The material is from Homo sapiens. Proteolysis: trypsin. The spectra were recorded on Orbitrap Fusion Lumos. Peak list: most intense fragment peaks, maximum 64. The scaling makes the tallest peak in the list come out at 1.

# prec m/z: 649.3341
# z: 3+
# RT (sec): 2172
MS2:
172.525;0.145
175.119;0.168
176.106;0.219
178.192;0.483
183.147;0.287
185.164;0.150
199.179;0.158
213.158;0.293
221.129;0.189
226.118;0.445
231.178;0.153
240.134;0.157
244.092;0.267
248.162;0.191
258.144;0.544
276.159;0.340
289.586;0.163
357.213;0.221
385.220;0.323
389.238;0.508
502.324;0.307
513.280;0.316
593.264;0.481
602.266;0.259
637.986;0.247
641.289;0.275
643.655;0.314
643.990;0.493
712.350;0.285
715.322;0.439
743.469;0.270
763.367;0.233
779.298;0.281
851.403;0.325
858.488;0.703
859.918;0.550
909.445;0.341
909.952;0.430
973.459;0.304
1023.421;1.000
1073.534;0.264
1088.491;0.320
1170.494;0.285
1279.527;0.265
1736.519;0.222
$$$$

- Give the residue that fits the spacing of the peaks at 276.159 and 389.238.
  The match is leucine or isoleucine (L/I): gap 113.079, residue mass 113.084.

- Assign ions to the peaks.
  y2 = 276.159, y3 = 389.238, y4 = 502.324, y6 = 743.469, y7 = 858.488, y14²⁺ = 859.918, y15²⁺ = 909.445, b3 = 357.213, b6 = 715.322, b9 = 1088.491, b10²⁺ = 602.266, y2-H2O = 258.144, y14-NH3²⁺ = 851.403, b10-H2O²⁺ = 593.264, prec-NH3³⁺ = 643.655, internal-EN = 244.092, prec-NH3³⁺ isotope = 643.990, y15²⁺ isotope = 909.952

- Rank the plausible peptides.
  KVENEDMNKDQILLEK
How sure: 0.99